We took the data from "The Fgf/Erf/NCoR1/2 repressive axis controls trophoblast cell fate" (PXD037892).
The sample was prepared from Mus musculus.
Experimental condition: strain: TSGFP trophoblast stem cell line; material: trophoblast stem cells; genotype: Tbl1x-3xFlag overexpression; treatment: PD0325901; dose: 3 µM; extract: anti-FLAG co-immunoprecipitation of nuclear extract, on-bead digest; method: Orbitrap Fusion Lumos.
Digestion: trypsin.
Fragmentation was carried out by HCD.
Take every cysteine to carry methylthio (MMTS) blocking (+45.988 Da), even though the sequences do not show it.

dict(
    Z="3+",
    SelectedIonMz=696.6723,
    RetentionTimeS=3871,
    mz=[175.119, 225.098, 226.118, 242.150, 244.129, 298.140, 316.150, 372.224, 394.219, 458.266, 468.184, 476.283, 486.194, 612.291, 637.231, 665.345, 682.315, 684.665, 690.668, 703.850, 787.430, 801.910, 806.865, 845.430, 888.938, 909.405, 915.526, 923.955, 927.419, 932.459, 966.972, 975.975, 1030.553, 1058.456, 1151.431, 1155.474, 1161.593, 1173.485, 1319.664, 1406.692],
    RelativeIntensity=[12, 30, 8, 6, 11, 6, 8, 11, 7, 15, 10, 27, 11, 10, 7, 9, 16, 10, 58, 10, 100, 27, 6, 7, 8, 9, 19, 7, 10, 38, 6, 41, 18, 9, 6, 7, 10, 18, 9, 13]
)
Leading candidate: HSSSSPVSGTMDKPVDLSTR
How sure: 99%
Mods: none | Molecular formula: C85H142N26O33S | Backbone bonds with an ion: 13 of 19 | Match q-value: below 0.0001 | Precursor neutral mass: 2086.995 Da
Labelled peaks: 175.119 -> y1, 225.098 -> b2, 244.129 -> internal-DK, 298.140 -> internal-DLS-H2O, 316.150 -> internal-DLS, 394.219 -> y7^2, 458.266 -> y8^2, 468.184 -> b5-H2O, 476.283 -> y4, 486.194 -> b5, 682.315 -> b7, 690.668 -> p-H2O^3, 703.850 -> y13^2, 787.430 -> y7, 801.910 -> y15^2, 806.865 -> b16^2, 845.430 -> y16^2, 888.938 -> y17^2, 909.405 -> b10-H2O, 915.526 -> y8, 927.419 -> b10, 932.459 -> y18^2, 966.972 -> y19-H2O^2, 975.975 -> y19^2, 1030.553 -> y9, 1058.456 -> b11, 1155.474 -> b12-H2O, 1161.593 -> y10, 1173.485 -> b12, 1319.664 -> y12, 1406.692 -> y13